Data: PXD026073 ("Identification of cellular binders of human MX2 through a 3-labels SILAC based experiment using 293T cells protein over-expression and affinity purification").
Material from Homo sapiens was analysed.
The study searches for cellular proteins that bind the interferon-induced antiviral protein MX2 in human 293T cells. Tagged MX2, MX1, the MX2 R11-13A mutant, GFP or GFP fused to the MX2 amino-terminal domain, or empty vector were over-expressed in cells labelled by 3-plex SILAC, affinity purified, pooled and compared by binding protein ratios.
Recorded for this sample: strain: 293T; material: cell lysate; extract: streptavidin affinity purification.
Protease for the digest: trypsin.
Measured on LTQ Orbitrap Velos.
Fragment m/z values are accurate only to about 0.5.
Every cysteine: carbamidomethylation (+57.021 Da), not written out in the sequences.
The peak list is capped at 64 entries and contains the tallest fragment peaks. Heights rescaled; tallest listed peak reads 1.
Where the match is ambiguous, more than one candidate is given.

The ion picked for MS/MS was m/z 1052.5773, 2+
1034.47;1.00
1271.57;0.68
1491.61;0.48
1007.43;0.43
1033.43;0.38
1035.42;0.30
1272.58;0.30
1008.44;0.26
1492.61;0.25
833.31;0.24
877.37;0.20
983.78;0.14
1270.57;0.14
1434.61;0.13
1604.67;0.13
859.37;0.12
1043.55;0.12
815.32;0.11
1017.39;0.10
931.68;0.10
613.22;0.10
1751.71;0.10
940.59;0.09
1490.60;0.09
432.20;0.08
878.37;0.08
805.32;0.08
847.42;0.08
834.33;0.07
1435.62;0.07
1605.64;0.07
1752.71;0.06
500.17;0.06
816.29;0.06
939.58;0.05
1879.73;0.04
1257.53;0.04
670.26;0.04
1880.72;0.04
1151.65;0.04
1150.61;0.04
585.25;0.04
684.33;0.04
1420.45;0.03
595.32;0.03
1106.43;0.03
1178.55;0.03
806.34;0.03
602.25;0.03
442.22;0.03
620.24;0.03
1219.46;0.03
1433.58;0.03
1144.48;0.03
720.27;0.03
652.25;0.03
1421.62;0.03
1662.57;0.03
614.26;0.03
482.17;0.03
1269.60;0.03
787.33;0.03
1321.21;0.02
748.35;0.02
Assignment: HSQFIGYPITLYLEK(+4.03)ER(+6.02)
Certainty: possible, 50%
Could also be: HSQFLGYPITLYLEK(+4.03)ER(+6.02) - possible, 50%
Observed mass: 2103.140 Da
Interpreted peaks (best match): 442.22 = y3; 684.33 = y5; 847.42 = y6; 1271.57 = y10; 1434.61 = y11; 1491.61 = y12; 1604.67 = y13; 1751.71 = y14; 1879.73 = y15; 940.59 = y15++; 983.78 = y16++; 500.17 = b4; 613.22 = b5; 670.26 = b6; 833.31 = b7; 1144.48 = b10; 1257.53 = b11; 1420.45 = b12; 1662.57 = b14; 482.17 = b4-H2O; 595.32 = b5-H2O; 652.25 = b6-H2O; 815.32 = b7-H2O; 585.25 = a5; 805.32 = a7; 1043.55 = parent-H2O++; 614.26 = b5 13C; 834.33 = b7 13C; 1272.58 = y10 13C; 1421.62 = b12 13C; 1435.62 = y11 13C; 1492.61 = y12 13C; 1605.64 = y13 13C; 1752.71 = y14 13C; 1880.72 = y15 13C